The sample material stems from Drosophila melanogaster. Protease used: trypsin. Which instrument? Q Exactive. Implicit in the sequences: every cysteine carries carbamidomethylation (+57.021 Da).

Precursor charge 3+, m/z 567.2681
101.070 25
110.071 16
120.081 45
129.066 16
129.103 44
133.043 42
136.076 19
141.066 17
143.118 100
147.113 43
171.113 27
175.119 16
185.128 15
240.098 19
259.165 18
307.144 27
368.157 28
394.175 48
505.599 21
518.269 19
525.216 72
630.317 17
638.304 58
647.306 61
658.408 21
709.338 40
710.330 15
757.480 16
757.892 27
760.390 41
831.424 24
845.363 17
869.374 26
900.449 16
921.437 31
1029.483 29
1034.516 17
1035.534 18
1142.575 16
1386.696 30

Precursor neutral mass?
That works out to 1698.782 Da: (m/z − 1.00728) × 3.

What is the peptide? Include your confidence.
KM[Oxidation]IEEIACAIMSCK (99%)

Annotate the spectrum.
129.103: y1-H2O, 133.043: Imm-C(cam), 147.113: y1, 307.144: y2, 394.175: y3, 518.269: b4, 525.216: y4, 638.304: y5, 647.306: b5, 709.338: y6, 760.390: b6, 831.424: b7, 869.374: y7

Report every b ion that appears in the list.
b4, b5, b6 and b7.

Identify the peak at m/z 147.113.
The identity of the m/z 147.113 peak is y1: the last residue (K), charge 1+.